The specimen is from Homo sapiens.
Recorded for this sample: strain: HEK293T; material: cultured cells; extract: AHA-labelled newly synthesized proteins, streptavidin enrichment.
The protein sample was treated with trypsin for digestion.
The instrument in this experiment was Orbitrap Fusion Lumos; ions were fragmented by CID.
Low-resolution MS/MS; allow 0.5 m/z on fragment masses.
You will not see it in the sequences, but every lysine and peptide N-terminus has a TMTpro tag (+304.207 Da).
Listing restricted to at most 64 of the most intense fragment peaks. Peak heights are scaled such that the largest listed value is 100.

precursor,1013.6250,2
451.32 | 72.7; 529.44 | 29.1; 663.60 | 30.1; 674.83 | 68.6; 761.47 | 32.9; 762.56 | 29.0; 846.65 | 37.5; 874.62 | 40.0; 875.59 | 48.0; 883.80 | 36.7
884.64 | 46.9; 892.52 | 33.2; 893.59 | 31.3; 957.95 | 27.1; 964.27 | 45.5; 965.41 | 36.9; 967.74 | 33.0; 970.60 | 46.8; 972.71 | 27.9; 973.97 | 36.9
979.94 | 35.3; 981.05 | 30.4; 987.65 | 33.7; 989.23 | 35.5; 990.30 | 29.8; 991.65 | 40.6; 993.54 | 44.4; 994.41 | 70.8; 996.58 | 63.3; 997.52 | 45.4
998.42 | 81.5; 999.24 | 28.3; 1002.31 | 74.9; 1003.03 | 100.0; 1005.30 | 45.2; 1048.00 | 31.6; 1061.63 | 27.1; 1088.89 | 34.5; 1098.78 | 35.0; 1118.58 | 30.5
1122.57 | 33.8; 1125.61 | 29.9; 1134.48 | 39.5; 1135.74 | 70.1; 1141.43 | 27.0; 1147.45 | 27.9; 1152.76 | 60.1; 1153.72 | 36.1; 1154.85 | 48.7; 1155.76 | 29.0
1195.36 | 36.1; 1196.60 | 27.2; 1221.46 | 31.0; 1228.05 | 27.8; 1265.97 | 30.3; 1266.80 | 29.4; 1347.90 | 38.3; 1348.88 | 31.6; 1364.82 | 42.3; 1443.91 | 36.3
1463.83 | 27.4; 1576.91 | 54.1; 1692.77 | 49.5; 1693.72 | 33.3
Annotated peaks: 451.32: y1 +K; 663.60: y3 +VI; 892.52: y5 +ND; 1152.76: y7 +FL; 1265.97: y8 +I; 761.47: b4; 874.62: b5 +I; 1153.72: y7 13C; 1266.80: y8 13C
Possible sequences:
- LTEIIFLNDVIK	high
Mods: only the fixed ones
Theoretical neutral mass: 2025.2371 Da
Bond coverage: 5 of 11
Organism: Homo sapiens
Neutral mass: 2025.235 Da
Residues whose order the peaks leave open: L1-I4, F6-L7, N8-D9, V10-I11